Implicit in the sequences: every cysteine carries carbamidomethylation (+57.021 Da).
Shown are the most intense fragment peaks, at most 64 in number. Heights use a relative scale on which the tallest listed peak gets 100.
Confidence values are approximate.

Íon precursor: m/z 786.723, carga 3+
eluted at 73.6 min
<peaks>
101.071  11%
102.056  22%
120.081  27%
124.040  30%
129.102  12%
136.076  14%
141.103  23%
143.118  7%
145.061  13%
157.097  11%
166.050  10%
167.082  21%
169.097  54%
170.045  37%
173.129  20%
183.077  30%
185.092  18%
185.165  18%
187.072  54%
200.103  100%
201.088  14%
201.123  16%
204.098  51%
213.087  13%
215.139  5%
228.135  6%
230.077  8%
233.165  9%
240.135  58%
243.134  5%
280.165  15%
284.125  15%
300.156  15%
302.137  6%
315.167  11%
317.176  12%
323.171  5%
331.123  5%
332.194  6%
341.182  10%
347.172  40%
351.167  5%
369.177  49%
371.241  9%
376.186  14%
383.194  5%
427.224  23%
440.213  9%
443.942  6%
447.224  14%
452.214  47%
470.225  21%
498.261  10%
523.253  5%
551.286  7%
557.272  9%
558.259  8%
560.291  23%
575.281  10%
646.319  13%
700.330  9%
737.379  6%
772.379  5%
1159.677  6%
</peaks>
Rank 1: AQFLDALNDTPSLEAPAAETVNA, very likely, 90%
Calculated monoisotopic mass: 2357.1387 Da
Share of listed intensity explained: 50%
Bonds covered: 6 of 22
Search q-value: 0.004
Protein: Cytoplasmic filament protein A (HMPREF9195_01618, A0AA87TEN0)
Order taken from the database: A1-Q2, L4-D5, L7-A15, P16-V21, N22-A23
What each peak is: 204.10: y2 | 772.38: y8 | 200.10: b2 | 347.17: b3 | 575.28: b5 | 646.32: b6 | 187.07: y2-NH3 | 183.08: b2-NH3 | 557.27: b5-H2O | 558.26: b5-NH3 | 240.14: internal APA | 284.13: internal AET-H2O | 300.16: internal LDA | 302.14: internal AET | 315.17: internal TVN | 331.12: internal NDT | 369.18: internal EAPA | 376.19: internal FLD | 447.22: internal FLDA | 470.23: internal PAAET | 101.07: imm(Q) | 102.06: imm(E) | 120.08: imm(F)

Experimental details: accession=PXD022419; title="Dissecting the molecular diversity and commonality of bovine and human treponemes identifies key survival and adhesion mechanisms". Recorded for this sample: material: cell pellet. The sample was digested using trypsin. Measured on Q Exactive.